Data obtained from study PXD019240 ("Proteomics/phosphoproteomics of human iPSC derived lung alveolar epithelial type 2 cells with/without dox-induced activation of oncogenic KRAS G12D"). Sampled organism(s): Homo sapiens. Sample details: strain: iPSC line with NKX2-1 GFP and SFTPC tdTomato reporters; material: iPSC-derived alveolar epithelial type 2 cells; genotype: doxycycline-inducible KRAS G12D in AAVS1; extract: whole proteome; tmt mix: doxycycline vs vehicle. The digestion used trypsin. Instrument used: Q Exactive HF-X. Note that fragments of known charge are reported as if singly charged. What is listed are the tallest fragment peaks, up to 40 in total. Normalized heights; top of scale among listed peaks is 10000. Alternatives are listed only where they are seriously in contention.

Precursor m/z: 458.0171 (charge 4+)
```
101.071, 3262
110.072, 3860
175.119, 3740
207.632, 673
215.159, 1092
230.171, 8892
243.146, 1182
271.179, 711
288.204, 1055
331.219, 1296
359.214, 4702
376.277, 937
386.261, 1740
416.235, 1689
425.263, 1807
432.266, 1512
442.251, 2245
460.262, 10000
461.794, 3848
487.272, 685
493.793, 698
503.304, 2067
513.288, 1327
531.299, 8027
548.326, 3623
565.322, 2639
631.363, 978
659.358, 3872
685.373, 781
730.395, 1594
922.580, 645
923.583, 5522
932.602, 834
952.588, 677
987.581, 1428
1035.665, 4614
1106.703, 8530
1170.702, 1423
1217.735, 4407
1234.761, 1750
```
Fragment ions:
* 175.12 = y1 +R
* 288.20 = y2 +I
* 425.26 = y3 +H
* 493.79 = y6++ +K[TMT6plex]GM[Oxidation]
* 1170.70 = y8 +AI
* 359.21 = b1 +[TMT6plex]-E
* 460.26 = b2 +T
* 531.30 = b3 +A
* 659.36 = b4 +Q
* 730.40 = b5 +A
* 271.18 = y2-NH3
* 565.32 = y5-CH4SO
* 922.58 = y6-CH4SO
* 461.79 = y6-CH4SO++
* 1035.67 = y7-CH4SO
* 1106.70 = y8-CH4SO
* 1234.76 = y9-CH4SO
* 442.25 = b2-H2O
* 513.29 = b3-H2O
* 331.22 = a1
* 432.27 = a2
* 503.30 = a3
* 631.36 = a4
* 101.07 = immonium Q
* 110.07 = immonium H
* 230.17 = cleaved tag
ID: [TMT6plex]-ETAQAIK[TMT6plex]GM[Oxidation]HIR (confidence 0.99)
Modified residues: a TMT 6/10/11-plex tag on the N-terminus, a TMT 6/10/11-plex tag on K7 and oxidation on M9
Chemical formula: C73[13C]8H139N21[15N]2O22S
Error: -0.1 ppm
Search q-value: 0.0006
Protein: Large ribosomal subunit protein uL22 (RPL17, P18621)
Residues whose order the peaks leave open: K7-M9